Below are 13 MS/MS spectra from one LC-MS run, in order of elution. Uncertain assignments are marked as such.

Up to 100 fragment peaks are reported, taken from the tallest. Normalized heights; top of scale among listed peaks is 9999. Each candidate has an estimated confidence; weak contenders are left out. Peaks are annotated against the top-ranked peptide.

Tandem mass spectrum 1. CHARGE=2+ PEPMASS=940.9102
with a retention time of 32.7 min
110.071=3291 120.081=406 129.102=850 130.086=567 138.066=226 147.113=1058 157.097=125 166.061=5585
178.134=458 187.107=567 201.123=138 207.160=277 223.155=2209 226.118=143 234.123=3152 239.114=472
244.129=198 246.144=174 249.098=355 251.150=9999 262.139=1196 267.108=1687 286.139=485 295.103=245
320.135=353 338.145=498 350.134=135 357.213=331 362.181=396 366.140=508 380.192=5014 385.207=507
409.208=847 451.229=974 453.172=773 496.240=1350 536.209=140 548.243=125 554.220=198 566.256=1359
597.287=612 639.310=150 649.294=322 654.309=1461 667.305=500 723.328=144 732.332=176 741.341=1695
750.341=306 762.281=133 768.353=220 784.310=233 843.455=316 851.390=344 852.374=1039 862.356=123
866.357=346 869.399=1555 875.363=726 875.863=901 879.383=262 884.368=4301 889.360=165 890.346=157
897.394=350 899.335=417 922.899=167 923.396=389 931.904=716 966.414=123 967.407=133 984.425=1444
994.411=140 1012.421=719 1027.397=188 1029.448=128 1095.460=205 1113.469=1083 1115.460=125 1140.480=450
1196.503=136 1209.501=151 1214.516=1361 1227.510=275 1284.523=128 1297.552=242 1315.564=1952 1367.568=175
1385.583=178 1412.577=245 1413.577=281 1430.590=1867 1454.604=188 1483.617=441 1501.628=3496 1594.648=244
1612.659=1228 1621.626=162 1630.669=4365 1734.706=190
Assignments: 147.113 = y1 +K; 262.139 = y2 +D; 409.208 = y3 +F; 496.240 = y4 +S; 597.287 = y5 +T; 654.309 = y6 +G; 741.341 = y7 +S; 869.399 = y8 +Q; 984.425 = y9 +D; 1113.469 = y10 +E; 1214.516 = y11 +T; 1315.564 = y12 +T; 1430.590 = y13 +D; 1501.628 = y14 +A; 1630.669 = y15 +E; 884.368 = y16^2+ +H; 251.150 = b2 +IH; 380.192 = b3 +E; 451.229 = b4 +A; 566.256 = b5 +D; 667.305 = b6 +T; 768.353 = b7 +T; 897.394 = b8 +E; 1012.421 = b9 +D; 1140.480 = b10 +Q; 1227.510 = b11 +S; 1284.523 = b12 +G; 1385.583 = b13 +T; 1734.706 = b16 +SFD; 129.102 = y1-H2O; 130.086 = y1-NH3; 244.129 = y2-H2O; 723.328 = y7-H2O; 851.390 = y8-H2O; 852.374 = y8-NH3; 966.414 = y9-H2O; 967.407 = y9-NH3; 1095.460 = y10-H2O; 1196.503 = y11-H2O; 1297.552 = y12-H2O; 1412.577 = y13-H2O; 1483.617 = y14-H2O; 1612.659 = y15-H2O; 875.363 = y16-H2O^2+; 875.863 = y16-NH3^2+; 362.181 = b3-H2O; 548.243 = b5-H2O; 649.294 = b6-H2O; 750.341 = b7-H2O; 879.383 = b8-H2O; 994.411 = b9-H2O; 1209.501 = b11-H2O; 1367.568 = b13-H2O; 1454.604 = b14-H2O; 223.155 = a2; 639.310 = a6; 931.904 = prec-H2O^2+; 239.114 = internal HE-CO; 249.098 = internal HE-H2O; 267.108 = internal HE; 320.135 = internal HEA-H2O; 338.145 = internal HEA; 350.134 = internal SFD; 453.172 = internal HEAD; 110.071 = immonium H; 120.081 = immonium F; 1413.577 = y13-H2O iso1
Peptide: IHEADTTEDQSGTSFDK - confident, 99%
PTMs: none
Formula: C77H117N21O34
Bond coverage: 16 of 16
Observed mass: 1879.806 Da
Cleavage: one end was not made by the enzyme

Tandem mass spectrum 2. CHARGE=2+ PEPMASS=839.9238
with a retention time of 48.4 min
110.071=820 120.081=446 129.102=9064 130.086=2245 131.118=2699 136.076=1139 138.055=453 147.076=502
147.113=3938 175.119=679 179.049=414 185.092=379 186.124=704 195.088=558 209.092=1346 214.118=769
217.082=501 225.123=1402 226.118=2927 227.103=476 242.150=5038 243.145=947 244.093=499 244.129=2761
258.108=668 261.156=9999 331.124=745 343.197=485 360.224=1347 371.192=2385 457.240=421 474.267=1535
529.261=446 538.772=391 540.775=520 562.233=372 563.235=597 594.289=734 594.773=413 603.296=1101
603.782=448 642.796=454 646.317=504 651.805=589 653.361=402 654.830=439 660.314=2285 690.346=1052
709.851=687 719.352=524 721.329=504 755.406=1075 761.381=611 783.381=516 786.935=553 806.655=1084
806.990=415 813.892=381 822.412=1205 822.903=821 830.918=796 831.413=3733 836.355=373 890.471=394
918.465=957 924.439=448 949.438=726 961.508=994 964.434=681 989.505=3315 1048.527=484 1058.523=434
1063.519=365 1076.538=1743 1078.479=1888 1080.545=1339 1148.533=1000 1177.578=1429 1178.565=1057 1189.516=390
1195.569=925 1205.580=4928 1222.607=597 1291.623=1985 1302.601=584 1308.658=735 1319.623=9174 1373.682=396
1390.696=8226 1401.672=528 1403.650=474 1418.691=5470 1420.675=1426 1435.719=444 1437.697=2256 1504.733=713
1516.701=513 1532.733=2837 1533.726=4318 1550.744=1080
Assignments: 147.113 = y1 +K; 261.156 = y2 +N; 360.224 = y3 +V; 474.267 = y4 +N; 690.346 = y6 +SE; 761.381 = y7 +A; 924.439 = y8 +Y; 1080.545 = y9 +R; 540.775 = y9^2+; 1195.569 = y10 +D; 1308.658 = y11 +I; 654.830 = y11^2+; 1437.697 = y12 +E; 719.352 = y12^2+; 783.381 = y13^2+ +Q; 242.150 = b2 +LQ; 371.192 = b3 +E; 755.406 = b6 +IDR; 918.465 = b7 +Y; 989.505 = b8 +A; 1076.538 = b9 +S; 538.772 = b9^2+; 1205.580 = b10 +E; 603.296 = b10^2+; 1319.623 = b11 +N; 660.314 = b11^2+; 1418.691 = b12 +V; 709.851 = b12^2+; 1532.733 = b13 +N; 129.102 = y1-H2O; 130.086 = y1-NH3; 243.145 = y2-H2O; 244.129 = y2-NH3; 457.240 = y4-NH3; 1063.519 = y9-NH3; 1291.623 = y11-NH3; 646.317 = y11-NH3^2+; 1420.675 = y12-NH3; 225.123 = b2-NH3; 1058.523 = b9-H2O; 594.289 = b10-H2O^2+; 1302.601 = b11-NH3; 651.805 = b11-NH3^2+; 1401.672 = b12-NH3; 343.197 = a3; 890.471 = a7; 961.508 = a8; 1177.578 = a10; 1390.696 = a12; 1504.733 = a13; 830.918 = prec-H2O^2+; 831.413 = prec-NH3^2+; 186.124 = internal NV-CO; 214.118 = internal NV; 217.082 = internal SE; 244.093 = internal EN; 258.108 = internal QE; 331.124 = internal SEN; 136.076 = immonium Y; 1533.726 = b13 iso1
Peptide: LQEIDRYASENVNK - confident, 99%
PTMs: none
Formula: C71H115N21O26
Bond coverage: 13 of 13
Observed mass: 1677.833 Da
Cleavage: one end was not made by the enzyme

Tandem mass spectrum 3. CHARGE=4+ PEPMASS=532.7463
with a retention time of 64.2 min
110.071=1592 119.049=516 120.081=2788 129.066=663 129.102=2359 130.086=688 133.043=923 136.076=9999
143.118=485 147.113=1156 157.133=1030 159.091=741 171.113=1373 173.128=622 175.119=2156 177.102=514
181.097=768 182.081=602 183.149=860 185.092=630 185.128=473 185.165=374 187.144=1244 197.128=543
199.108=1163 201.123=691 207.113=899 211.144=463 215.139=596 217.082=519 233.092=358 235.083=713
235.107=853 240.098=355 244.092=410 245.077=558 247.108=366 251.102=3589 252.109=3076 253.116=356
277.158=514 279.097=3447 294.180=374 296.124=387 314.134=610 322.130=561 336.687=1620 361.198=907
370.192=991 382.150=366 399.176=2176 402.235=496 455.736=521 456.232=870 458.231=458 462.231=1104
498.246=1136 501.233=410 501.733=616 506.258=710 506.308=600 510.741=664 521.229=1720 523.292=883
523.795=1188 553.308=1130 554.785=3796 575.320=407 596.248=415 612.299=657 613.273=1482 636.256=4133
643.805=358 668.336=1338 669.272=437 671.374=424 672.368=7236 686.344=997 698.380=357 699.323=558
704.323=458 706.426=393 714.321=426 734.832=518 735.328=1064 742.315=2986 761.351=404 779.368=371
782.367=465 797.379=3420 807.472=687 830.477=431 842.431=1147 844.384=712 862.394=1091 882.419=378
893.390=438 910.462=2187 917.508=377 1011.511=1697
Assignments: 147.113 = y1 +K; 553.308 = y4 +SYR; 277.158 = y4^2+; 668.336 = y5 +D; 797.379 = y6 +E; 910.462 = y7 +I; 455.736 = y7^2+; 1011.511 = y8 +T; 506.258 = y8^2+; 554.785 = y9^2+ +P; 370.192 = y9^3+; 612.299 = y10^2+ +D; 252.109 = b2 +NH; 399.176 = b3 +F; 498.246 = b4 +V; 613.273 = b5 +D; 742.315 = b6 +E; 129.102 = y1-H2O; 130.086 = y1-NH3; 779.368 = y6-H2O; 235.083 = b2-NH3; 382.150 = b3-NH3; 596.248 = b5-NH3; 714.321 = a6; 296.124 = internal DPT-H2O; 314.134 = internal DPT; 110.071 = immonium H; 120.081 = immonium F; 136.076 = immonium Y
Peptide: NHFVDEYDPTIEDSYRK - confident, 99%
PTMs: none
Formula: C94H134N24O33
Bond coverage: 13 of 16
Observed mass: 2126.956 Da
Cleavage: one end was not made by the enzyme

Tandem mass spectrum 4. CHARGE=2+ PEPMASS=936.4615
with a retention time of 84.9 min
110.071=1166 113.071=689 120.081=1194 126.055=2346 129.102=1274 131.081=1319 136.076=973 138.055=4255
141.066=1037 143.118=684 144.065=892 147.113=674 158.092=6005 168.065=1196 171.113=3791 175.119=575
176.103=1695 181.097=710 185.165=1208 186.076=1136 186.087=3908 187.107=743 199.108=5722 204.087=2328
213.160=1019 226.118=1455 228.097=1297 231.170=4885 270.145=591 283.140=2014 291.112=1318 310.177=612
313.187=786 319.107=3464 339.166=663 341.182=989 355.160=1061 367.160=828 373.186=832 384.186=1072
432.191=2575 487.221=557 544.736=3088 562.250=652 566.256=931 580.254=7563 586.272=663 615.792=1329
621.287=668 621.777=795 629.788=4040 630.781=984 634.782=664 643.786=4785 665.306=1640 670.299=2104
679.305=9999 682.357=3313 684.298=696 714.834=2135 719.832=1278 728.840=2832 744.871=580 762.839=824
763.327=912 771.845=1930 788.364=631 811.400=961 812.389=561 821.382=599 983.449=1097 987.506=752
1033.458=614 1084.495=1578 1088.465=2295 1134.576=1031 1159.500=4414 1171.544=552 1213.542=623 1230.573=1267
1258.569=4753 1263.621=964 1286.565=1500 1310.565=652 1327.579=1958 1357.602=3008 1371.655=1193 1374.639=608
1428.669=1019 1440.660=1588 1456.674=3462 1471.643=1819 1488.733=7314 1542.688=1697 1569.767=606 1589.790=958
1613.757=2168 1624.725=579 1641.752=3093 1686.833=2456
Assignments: 231.170 = y2 +IV; 987.506 = y9; 1134.576 = y10 +F; 1263.621 = y11 +E; 1488.733 = y13 +PQ; 744.871 = y13^2+; 1589.790 = y14 +T; 1686.833 = y15 +P; 186.087 = b2 +NA; 283.140 = b3 +P; 384.186 = b4 +T; 1471.643 = b13; 1542.688 = b14 +A; 771.845 = b14^2+; 1641.752 = b15 +V; 821.382 = b15^2+; 213.160 = y2-H2O; 367.160 = b4-NH3; 670.299 = b12-NH3^2+; 762.839 = b14-H2O^2+; 763.327 = b14-NH3^2+; 1624.725 = b15-NH3; 158.092 = a2; 1613.757 = a15; 270.145 = internal APT; 355.160 = internal PQE; 120.081 = immonium F
Peptide: NAPTPQEFREGEDAVIV - confident, 99%
PTMs: none
Formula: C81H126N22O29
Bond coverage: 9 of 16
Observed mass: 1870.908 Da
Cleavage: one end was not made by the enzyme

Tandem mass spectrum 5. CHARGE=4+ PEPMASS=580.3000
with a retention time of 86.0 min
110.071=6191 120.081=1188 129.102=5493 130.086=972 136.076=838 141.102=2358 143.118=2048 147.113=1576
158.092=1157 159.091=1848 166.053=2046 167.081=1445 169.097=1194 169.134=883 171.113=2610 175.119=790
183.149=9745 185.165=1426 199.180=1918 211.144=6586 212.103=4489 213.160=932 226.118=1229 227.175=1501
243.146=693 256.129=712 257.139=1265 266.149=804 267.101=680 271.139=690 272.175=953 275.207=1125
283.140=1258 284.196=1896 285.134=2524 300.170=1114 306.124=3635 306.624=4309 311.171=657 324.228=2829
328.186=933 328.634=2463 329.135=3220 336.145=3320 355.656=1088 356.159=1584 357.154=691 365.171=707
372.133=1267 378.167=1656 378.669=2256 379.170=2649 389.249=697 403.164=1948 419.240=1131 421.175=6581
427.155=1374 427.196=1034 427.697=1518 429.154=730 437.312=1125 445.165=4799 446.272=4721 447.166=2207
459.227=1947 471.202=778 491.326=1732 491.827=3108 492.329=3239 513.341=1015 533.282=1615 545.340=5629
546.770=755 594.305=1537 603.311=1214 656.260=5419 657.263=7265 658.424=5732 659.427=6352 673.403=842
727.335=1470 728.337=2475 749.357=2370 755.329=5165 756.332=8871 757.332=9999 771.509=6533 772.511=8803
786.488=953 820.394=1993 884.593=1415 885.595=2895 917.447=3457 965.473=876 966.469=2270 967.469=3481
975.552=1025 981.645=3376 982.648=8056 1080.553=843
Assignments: 175.119 = y1 +R; 419.240 = y3 +PF; 533.282 = y4 +N; 749.357 = y6 +SE; 820.394 = y7 +A; 917.447 = y8 +P; 459.227 = y8^2+; 603.311 = b11^2+; 158.092 = y1-NH3; 594.305 = b11-H2O^2+; 110.071 = immonium H; 120.081 = immonium F
Peptide: EAHAKEDPLLTPVPASENPFR - probable, 90%
PTMs: none
Formula: C103H160N28O33
Bond coverage: 7 of 20
Observed mass: 2317.171 Da
Cleavage: one end was not made by the enzyme

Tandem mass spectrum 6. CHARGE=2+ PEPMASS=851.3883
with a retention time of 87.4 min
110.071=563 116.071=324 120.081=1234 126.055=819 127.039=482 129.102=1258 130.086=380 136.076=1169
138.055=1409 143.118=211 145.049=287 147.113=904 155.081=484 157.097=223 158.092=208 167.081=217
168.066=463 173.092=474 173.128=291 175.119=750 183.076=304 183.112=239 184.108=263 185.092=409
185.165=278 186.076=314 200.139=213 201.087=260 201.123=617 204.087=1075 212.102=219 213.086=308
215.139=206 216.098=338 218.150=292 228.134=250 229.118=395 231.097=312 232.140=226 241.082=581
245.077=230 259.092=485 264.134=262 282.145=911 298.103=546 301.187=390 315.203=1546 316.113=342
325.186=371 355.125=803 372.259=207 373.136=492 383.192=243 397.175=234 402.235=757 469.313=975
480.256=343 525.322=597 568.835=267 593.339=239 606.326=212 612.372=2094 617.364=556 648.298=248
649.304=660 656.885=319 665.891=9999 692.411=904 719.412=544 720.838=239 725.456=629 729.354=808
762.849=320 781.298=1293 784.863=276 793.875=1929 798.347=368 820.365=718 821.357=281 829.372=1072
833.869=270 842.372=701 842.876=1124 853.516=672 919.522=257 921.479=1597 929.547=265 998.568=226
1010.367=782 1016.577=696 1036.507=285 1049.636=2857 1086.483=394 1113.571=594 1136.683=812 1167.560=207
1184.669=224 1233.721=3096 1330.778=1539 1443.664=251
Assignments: no assignments
Peptide: no confident match
Observed mass: 1700.762 Da

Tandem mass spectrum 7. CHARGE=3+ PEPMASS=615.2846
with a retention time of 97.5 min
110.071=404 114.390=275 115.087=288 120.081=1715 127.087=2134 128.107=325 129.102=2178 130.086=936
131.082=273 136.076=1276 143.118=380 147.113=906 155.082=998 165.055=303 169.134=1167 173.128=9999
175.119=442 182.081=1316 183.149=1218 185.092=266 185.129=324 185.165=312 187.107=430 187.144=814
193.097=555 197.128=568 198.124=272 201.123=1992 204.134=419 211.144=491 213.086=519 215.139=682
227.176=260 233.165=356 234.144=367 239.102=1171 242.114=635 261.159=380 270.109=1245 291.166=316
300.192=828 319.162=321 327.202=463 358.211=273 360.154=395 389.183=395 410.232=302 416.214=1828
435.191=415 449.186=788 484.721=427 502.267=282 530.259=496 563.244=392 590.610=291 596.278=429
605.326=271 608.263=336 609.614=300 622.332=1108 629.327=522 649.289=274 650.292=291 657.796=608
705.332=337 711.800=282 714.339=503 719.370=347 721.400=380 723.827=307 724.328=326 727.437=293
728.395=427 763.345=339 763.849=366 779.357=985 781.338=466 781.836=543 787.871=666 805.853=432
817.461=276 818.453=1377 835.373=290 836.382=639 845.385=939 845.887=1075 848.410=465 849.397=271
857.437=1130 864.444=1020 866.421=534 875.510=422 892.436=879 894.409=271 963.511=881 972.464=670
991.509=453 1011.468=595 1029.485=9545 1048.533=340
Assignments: 147.113 = y1 +K; 234.144 = y2 +S; 291.166 = y3 +G; 605.326 = y7; 719.370 = y8 +N; 848.410 = y9 +E; 608.263 = y12^2+ +TE[Cation:Ca]V; 657.796 = y13^2+ +V; 714.339 = y14^2+ +L; 787.871 = y15^2+ +F; 845.385 = y16^2+ +D; 596.278 = y17^3+ +P; 155.082 = b2 +GP; 270.109 = b3 +D; 530.259 = b5 +FL; 629.327 = b6 +V; 129.102 = y1-H2O; 130.086 = y1-NH3; 649.289 = y13-NH3^2+; 705.332 = y14-H2O^2+; 779.357 = y15-NH3^2+; 836.382 = y16-H2O^2+; 127.087 = a2; 242.114 = a3; 502.267 = a5; 609.614 = prec-NH3^3+; 360.154 = internal PDF; 120.081 = immonium F; 845.887 = y16^2+ iso1
Peptide: GPDFLVTEVENGGSLGSK with a calcium ion in place of two protons (+37.947 Da) (unlocalised) - probable, 90%
Observed mass: 1842.832 Da

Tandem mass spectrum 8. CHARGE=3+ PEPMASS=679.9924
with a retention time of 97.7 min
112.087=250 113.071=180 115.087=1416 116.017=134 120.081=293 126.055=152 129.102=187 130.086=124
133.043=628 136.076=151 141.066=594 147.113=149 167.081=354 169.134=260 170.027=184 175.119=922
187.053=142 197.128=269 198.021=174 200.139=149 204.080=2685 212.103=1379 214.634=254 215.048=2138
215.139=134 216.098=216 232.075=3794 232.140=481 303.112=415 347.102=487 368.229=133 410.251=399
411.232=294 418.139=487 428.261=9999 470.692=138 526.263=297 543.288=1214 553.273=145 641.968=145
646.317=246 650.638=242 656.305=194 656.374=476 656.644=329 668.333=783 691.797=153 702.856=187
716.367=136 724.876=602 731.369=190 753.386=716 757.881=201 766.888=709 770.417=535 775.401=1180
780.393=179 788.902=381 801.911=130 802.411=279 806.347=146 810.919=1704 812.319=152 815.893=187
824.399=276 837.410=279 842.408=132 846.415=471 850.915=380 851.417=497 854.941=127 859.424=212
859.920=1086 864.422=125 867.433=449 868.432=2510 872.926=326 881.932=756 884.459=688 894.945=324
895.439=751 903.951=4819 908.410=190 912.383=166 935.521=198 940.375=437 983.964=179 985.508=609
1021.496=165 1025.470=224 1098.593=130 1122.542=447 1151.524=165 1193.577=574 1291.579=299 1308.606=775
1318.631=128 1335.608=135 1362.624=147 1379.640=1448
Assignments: no assignments
Peptide: no confident match
Observed mass: 2036.955 Da

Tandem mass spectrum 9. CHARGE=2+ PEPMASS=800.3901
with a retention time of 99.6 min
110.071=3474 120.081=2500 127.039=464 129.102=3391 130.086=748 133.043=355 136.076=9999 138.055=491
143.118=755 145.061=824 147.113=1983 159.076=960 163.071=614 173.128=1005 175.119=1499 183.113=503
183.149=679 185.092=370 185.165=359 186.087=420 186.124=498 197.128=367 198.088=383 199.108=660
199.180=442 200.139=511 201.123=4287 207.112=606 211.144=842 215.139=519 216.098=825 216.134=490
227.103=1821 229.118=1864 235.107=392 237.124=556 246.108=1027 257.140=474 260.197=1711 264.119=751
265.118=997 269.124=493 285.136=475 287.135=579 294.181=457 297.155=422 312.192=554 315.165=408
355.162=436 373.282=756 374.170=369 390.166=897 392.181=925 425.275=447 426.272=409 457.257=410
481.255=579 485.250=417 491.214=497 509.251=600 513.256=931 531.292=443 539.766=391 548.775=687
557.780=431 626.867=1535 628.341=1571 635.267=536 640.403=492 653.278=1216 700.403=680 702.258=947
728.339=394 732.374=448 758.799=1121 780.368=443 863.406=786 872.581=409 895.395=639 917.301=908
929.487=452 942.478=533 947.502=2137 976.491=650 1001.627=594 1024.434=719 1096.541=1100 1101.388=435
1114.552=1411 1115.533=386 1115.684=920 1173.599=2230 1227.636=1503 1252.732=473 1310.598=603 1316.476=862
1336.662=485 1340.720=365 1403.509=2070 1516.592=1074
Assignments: 163.071 = y2 +GS; 264.119 = y3 +T; 653.278 = y6 +PEY; 216.134 = b2 +KS; 426.272 = b4 +PL; 640.403 = b6 +TI; 947.502 = b8 +C[Carbamidomethyl]F; 1173.599 = b10 +PE; 1336.662 = b11 +Y; 145.061 = y2-H2O; 246.108 = y3-H2O; 635.267 = y6-H2O; 199.108 = b2-NH3; 929.487 = b8-H2O; 294.181 = internal PLT-H2O; 312.192 = internal PLT; 374.170 = internal FPE; 390.166 = internal PEY; 425.275 = internal PLTI; 491.214 = internal PEYT; 732.374 = internal PLTIC[Carbamidomethyl]F; 120.081 = immonium F; 133.043 = immonium C(cam); 136.076 = immonium Y
Peptide: KSPLTIC[Carbamidomethyl]FPEYTGS - confident, 99%
PTMs: carbamidomethylation on C7
Formula: C72H110N16O23S
Bond coverage: 7 of 13
Observed mass: 1598.766 Da
Cleavage: one end was not made by the enzyme

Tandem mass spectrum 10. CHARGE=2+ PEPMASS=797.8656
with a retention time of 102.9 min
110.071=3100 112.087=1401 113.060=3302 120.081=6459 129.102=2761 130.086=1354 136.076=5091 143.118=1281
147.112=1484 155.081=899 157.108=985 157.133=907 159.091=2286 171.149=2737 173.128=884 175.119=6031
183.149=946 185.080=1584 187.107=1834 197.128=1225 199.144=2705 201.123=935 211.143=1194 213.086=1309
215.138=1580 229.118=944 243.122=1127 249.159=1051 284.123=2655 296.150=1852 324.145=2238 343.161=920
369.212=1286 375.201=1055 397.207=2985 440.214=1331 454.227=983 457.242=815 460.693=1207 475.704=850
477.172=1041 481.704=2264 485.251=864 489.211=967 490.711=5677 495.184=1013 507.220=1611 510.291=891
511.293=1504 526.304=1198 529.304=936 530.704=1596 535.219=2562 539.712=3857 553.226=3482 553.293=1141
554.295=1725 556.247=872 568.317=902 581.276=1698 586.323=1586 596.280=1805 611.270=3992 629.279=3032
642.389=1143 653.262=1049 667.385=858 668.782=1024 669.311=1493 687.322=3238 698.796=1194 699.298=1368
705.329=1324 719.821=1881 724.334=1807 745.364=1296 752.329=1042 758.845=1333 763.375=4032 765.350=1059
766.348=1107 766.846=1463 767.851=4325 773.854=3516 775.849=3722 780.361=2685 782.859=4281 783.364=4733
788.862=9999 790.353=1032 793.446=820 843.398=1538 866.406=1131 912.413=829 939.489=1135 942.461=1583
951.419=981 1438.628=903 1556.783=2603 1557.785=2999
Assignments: 175.119 = y1 +R; 485.251 = y3 +FY; 843.398 = y7; 942.461 = y8 +V; 698.796 = y12^2+; 199.144 = b2 +VV; 653.262 = b6; 752.329 = b7 +V; 157.108 = y1-H2O; 596.280 = y4-H2O; 539.712 = y9-NH3^2+; 171.149 = a2; 724.334 = a7; 788.862 = prec-H2O^2+; 112.087 = immonium R-NH3; 120.081 = immonium F; 136.076 = immonium Y; 699.298 = y12^2+ iso1
Peptide: VVIGMDVAASEFYR with a calcium ion in place of two protons (+37.947 Da) (unlocalised) - possible, 40% or something else - possible, 60%
Observed mass: 1593.717 Da

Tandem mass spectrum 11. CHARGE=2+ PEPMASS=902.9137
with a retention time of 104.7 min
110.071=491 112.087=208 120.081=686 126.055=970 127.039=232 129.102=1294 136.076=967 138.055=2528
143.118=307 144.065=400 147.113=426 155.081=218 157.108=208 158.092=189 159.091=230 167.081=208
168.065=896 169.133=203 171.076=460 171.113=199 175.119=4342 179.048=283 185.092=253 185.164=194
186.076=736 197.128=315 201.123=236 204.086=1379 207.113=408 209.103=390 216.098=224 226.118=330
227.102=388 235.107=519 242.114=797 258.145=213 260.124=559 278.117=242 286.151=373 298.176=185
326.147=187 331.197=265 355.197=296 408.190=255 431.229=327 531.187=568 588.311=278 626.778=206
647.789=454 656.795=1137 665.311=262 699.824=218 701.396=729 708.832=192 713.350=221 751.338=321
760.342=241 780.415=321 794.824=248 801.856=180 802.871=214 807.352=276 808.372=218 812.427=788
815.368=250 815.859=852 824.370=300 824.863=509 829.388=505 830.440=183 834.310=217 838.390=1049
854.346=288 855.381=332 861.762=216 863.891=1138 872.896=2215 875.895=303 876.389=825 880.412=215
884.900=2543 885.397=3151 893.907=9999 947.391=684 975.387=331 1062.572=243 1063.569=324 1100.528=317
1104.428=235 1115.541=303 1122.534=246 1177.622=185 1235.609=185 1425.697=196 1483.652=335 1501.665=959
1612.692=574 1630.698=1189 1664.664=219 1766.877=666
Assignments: no assignments
Peptide: unassigned
Observed mass: 1803.813 Da

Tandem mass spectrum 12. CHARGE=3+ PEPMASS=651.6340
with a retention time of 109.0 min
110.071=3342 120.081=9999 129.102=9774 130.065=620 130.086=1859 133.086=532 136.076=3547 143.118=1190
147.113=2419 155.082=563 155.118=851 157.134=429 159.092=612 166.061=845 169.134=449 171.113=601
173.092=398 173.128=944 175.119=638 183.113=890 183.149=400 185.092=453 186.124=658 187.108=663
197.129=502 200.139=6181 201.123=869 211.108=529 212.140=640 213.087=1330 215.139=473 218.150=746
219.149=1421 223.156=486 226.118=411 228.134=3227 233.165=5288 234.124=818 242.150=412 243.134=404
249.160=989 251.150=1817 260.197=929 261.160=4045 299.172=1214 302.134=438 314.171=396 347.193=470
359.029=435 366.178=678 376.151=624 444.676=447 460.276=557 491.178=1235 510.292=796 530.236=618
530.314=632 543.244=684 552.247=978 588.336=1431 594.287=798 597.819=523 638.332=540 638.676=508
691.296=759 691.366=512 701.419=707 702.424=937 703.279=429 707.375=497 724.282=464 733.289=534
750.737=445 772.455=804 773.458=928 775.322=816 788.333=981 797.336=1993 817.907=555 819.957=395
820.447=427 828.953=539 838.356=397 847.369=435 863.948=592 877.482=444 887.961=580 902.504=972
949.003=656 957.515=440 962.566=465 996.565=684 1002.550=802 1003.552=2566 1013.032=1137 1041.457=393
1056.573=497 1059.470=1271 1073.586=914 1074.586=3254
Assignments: 147.113 = y1 +K; 260.197 = y2 +L; 510.292 = y4 +SY; 552.247 = y9^2+; 691.296 = y11^2+ +YD; 797.336 = y13^2+ +PD; 261.160 = b2 +IF; 129.102 = y1-H2O; 130.086 = y1-NH3; 543.244 = y9-H2O^2+; 788.333 = y13-H2O^2+; 838.356 = y14-NH3^2+; 233.165 = a2; 376.151 = internal PDY; 491.178 = internal PDYD; 120.081 = immonium F; 136.076 = immonium Y
Peptide: IFVPDYDPTIEDSYLK + a calcium ion in place of two protons (+37.947 Da) (site open) - possible, 40% or something else - possible, 60%
Observed mass: 1951.880 Da

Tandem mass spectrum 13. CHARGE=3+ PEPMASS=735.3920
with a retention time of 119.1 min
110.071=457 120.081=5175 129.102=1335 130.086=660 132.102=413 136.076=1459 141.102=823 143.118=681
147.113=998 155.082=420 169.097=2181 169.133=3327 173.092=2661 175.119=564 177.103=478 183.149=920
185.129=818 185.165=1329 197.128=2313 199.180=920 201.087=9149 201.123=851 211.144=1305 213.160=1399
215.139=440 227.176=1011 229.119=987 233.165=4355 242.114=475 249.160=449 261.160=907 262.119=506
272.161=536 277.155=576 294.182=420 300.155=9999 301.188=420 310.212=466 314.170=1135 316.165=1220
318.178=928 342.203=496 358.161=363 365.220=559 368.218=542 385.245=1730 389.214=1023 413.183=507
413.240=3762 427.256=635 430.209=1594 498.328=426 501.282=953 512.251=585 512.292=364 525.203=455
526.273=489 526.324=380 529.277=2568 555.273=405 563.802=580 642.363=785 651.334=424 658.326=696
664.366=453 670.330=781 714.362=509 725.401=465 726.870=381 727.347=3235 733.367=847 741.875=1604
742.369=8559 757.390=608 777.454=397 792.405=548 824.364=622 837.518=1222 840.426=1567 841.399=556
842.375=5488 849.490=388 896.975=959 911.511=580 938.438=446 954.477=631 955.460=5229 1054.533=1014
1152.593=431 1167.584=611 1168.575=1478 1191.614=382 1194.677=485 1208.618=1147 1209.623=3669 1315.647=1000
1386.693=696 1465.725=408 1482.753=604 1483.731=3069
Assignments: 147.113 = y1 +K; 261.160 = y2 +N; 318.178 = y3 +G; 389.214 = y4 +A; 526.273 = y5 +H; 670.330 = y7 +GS; 727.347 = y8 +G; 841.399 = y9 +N; 954.477 = y10 +I; 1167.584 = y12 +NV; 1482.753 = y15 +PAF; 741.875 = y15^2+; 201.087 = b2 +AE; 300.155 = b3 +V; 413.240 = b4 +I; 526.324 = b5 +L; 129.102 = y1-H2O; 130.086 = y1-NH3; 824.364 = y9-NH3; 1465.725 = y15-NH3; 733.367 = y15-NH3^2+; 173.092 = a2; 272.161 = a3; 385.245 = a4; 498.328 = a5; 294.182 = internal PVP; 310.212 = internal LPV; 316.165 = internal PAF; 342.203 = internal EVI; 365.220 = internal PVPA; 430.209 = internal PAFN; 529.277 = internal PAFNV; 642.363 = internal PAFNVI; 110.071 = immonium H; 120.081 = immonium F
Peptide: AEVILPVPAFNVINGGSHAGNK - probable, 90%
PTMs: none
Formula: C99H158N28O29
Bond coverage: 15 of 21
Observed mass: 2203.154 Da
Cleavage: one end was not made by the enzyme

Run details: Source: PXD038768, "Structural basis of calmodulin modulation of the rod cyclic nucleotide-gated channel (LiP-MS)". Taxonomy: Bos taurus. Limited proteolysis coupled to mass spectrometry (LiP-MS) was used to map structural changes in the rod cyclic nucleotide-gated channel when it binds calmodulin, directly in native bovine rod outer segment membranes. Membrane suspensions were incubated with increasing amounts of calmodulin (0-3 ug) and briefly digested with proteinase K (LiP), or mock-treated with water as trypsin-only controls, in quadruplicates. Sample details: material: rod outer segment membranes. Protease used: trypsin. Instrument and fragmentation method: Orbitrap Exploris 480, HCD.